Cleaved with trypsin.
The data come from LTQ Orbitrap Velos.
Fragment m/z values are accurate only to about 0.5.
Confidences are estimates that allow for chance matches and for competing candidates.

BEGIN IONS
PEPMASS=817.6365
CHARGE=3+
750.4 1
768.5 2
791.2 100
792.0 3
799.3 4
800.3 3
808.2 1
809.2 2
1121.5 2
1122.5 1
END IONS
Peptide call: (-17.03)-QHMDSDSSPSSSSTYC(+57.02)NQM(+15.99)M(+15.99)R
Conf.: 20%
Also possible: (-17.03)-QHM(+15.99)DSDSSPSSSSTYC(+57.02)NQM(+15.99)MR [20%]; (-17.03)-QHM(+15.99)DSDSSPSSSSTYC(+57.02)NQMM(+15.99)R [20%]
Ions assigned (top candidate): y(13)²⁺ or b(15)²⁺ 791.2